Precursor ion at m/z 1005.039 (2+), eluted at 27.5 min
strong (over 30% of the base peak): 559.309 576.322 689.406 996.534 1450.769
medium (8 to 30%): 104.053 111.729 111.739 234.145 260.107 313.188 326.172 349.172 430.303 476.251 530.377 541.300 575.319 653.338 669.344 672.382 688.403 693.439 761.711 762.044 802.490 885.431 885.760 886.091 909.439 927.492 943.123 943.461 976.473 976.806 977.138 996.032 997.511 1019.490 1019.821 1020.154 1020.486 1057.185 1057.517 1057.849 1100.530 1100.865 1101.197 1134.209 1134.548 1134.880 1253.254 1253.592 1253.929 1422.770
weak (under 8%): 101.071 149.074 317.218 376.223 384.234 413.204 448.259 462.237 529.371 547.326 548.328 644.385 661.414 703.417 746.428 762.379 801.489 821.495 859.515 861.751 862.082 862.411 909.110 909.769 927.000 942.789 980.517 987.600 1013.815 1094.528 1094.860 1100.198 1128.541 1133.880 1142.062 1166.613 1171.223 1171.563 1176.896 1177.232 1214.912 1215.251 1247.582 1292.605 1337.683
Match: AGVRPGDVVESVNGIPLDSK
Match confidence: 0.90
Formula: C86H145N25O30
Calculated monoisotopic mass: 2008.0589 Da
Share of listed intensity explained: 22%
Cleavages seen: 8 of 19
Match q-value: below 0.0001
Protein: Trypsin-like protein serine protease typically periplasmic contain C-terminal PDZ domain-like protein (Amuc_0670, B2UPX2)
Location: 302-321
Species: Akkermansia muciniphila
Measured neutral mass: 2008.063 Da
Ions assigned:
234.145: y2
349.172: y3
559.309: y5
384.234: b4
653.338: b7
980.517: b10
1166.613: b12
1337.683: b14
669.344: b14++
1450.769: b15
541.300: y5-H2O
101.071: a2
1422.770: a15
996.032: precursor-H2O++
326.172: internal-PLD
413.204: internal-PLDS

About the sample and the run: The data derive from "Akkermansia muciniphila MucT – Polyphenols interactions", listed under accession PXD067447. The sample is from Akkermansia muciniphila ATCC BAA-835. Sample conditions: strain: MucT (ATCC BAA-835); material: cells; medium: basal medium; treatment: vehicle control; time: 12 h. Digestion was done with trypsin. Instrument: Orbitrap Exploris 480; fragmentation: HCD.